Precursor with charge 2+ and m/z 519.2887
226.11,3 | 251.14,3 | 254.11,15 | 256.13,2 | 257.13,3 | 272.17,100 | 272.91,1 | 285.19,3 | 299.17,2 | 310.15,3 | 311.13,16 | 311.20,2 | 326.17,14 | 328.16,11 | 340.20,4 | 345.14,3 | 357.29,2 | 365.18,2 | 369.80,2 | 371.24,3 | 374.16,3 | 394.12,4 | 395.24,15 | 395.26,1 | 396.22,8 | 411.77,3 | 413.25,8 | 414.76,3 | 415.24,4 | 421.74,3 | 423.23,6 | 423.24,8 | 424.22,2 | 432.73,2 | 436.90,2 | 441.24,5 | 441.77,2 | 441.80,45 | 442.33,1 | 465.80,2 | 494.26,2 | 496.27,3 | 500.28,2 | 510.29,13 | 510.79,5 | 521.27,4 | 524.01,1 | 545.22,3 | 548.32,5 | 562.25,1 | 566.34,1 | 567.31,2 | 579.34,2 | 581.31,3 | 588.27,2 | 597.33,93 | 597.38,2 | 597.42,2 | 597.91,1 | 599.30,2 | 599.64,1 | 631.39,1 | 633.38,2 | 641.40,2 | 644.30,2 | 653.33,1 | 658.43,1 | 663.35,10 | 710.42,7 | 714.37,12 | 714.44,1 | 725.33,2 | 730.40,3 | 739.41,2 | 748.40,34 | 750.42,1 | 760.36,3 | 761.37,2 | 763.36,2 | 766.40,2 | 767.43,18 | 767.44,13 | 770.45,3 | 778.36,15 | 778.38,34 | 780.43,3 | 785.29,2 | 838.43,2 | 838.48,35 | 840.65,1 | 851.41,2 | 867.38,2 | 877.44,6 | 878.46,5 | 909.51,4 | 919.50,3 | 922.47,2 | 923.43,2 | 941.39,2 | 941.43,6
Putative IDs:
#1 QAAGLPLDPR, probability 0.99
Chemical formula: C45H76N14O14 | Intensity explained: 55% | Bonds covered: 7 of 9 | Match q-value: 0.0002 | Protein: Uncharacterized protein (CCNA_00906, A0A0H3C6S5) | Taxon: Caulobacter vibrioides | Order not shown by the fragments: L7-D8, P9-R10
Interpreted peaks:
mz,ion
272.17,y2
500.28,y4
597.33,y5
299.17,y5²⁺
710.42,y6
767.44,y7
838.48,y8
909.51,y9
328.16,b4
441.24,b5
766.40,b8
579.34,y5-H2O
750.42,y7-NH3
254.11,b3-NH3
310.15,b4-H2O
311.13,b4-NH3
423.23,b5-H2O
424.22,b5-NH3
521.27,b6-NH3
633.38,b7-H2O
748.40,b8-H2O
413.25,a5
510.29,precursor-H2O²⁺
326.17,internal PLD

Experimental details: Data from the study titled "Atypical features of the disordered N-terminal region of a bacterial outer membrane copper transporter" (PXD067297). The sample was sourced from Caulobacter vibrioides NA1000. Experimental condition: strain: NA1000; medium: PYE. Digestion protease: trypsin. Mass spectrometer used: timsTOF Pro.